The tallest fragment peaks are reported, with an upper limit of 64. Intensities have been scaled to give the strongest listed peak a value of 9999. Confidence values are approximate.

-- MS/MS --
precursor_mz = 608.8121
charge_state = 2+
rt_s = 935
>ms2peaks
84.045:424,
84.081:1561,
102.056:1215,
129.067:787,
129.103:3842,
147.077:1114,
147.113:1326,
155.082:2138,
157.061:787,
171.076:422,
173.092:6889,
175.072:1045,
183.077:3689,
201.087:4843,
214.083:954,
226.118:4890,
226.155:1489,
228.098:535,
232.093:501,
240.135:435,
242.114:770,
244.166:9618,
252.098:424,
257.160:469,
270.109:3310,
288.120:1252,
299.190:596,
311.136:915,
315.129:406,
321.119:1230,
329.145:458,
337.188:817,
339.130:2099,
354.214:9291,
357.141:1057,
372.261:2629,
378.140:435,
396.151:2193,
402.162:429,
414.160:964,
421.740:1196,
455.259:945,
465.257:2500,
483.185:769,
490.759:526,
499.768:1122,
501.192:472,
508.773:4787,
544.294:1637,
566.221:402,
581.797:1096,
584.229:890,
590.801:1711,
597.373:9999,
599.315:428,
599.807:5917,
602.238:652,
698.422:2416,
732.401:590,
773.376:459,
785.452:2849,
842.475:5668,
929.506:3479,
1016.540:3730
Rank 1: EASSGSTPQKPK 0.99
Theoretical neutral mass: 1215.6095 Da
Precursor error: +0.1 ppm
Backbone bonds with an ion: 10 of 11
Organism: Mus musculus
Observed mass: 1215.610 Da
Annotated peaks:
mz,ion
84.045,Imm-E-H2O
84.081,Imm-K-NH3
102.056,a1
129.103,y1-H2O
147.077,int SS-CO
147.113,y1
157.061,int SS-H2O
173.092,a2
175.072,int SS
183.077,b2-H2O
201.087,b2
214.083,int SSG-H2O
226.118,int PQ
226.155,y2-H2O
232.093,int SSG
244.166,y2
257.160,int QK
270.109,b3-H2O
288.120,b3
354.214,int PQK
357.141,b4-H2O
372.261,y3
414.160,b5-H2O
421.740,y8++
455.259,int TPQK
465.257,y9++
499.768,y10-H2O++
501.192,b6-H2O
508.773,y10++
544.294,y11++
597.373,y5
599.807,precursor-H2O++
602.238,b7-H2O
698.422,y6
785.452,y7
842.475,y8
929.506,y9
1016.540,y10

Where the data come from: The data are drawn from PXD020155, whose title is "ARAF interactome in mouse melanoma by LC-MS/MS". The sample was taken from Mus musculus. Recorded for this sample: strain: NRAS-mutated mouse melanoma cells; material: cultured melanoma cells; medium: HAM F-12 with 10% fetal bovine serum; extract: anti-ARAF immunoprecipitation, on-bead tryptic digest. The proteins had been digested by trypsin. Spectra were acquired by HCD fragmentation; the instrument was Q Exactive HF-X.